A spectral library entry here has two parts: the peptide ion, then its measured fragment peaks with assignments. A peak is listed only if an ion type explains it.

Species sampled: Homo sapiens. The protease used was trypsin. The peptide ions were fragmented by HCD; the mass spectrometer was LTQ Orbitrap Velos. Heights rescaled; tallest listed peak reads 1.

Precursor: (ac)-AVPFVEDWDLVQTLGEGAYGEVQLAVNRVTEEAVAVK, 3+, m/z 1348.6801
130.085; 0.067 (y1-NH3) | 147.112; 0.177 (y1) | 159.091; 0.062 (W immonium) | 213.122; 0.104 (b2) | 246.180; 0.108 (y2)
310.174; 0.223 (b3) | 317.217; 0.370 (y3) | 341.215; 0.061 (int. LVQ) | 344.195; 0.690 (int. VPF) | 416.284; 0.111 (y4)
429.248; 0.087 (a4) | 457.241; 0.197 (b4) | 473.236; 0.608 (int. PFVE) | 487.322; 0.147 (y5) | 530.222; 0.088 (int. VEDW)
546.175; 0.083 (int. EDWD) | 556.311; 0.281 (b5) | 588.263; 1.000 (int. PFVED) | 616.361; 0.163 (y6) | 685.354; 0.097 (b6)
774.342; 0.143 (int. PFVEDW) | 800.379; 0.071 (b7) | 986.459; 0.174 (b8) | 1102.085; 0.111 (y21(2+)) | 1195.112; 0.304 (y23(2+))
1195.615; 0.510 (y23(2+)+i) | 1214.562; 0.080 (b10) | 1251.664; 0.168 (y24(2+)) | 1302.180; 0.201 (y25(2+)) | 1357.191; 0.086 (y26-H2O(2+))
1366.213; 0.150 (y26(2+)) | 1385.765; 0.079 (y13) | 1415.739; 0.100 (y27(2+)) | 1416.247; 0.302 (y27(2+)+i) | 1498.842; 0.072 (y14)
1912.024; 0.073 (y18)
Match probability: 90%

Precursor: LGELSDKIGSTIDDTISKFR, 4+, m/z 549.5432
102.055; 0.424 (E immonium) | 120.080; 0.182 (F immonium) | 143.117; 0.368 (a2) | 171.112; 0.651 (b2) | 175.118; 0.474 (y1)
300.153; 0.562 (b3) | 313.148; 0.080 (int. SDK-H2O) | 322.185; 0.160 (y2) | 331.160; 0.132 (int. SDK) | 444.242; 0.231 (int. LSDK)
450.279; 0.126 (y3) | 537.310; 1.000 (y4) | 650.395; 0.512 (y5) | 751.441; 0.338 (y6) | 866.467; 0.286 (y7)
963.480; 0.101 (y8-H2O) | 981.494; 0.820 (y8) | 1094.574; 0.112 (y9) | 1339.680; 0.155 (y12)
Match probability: 99%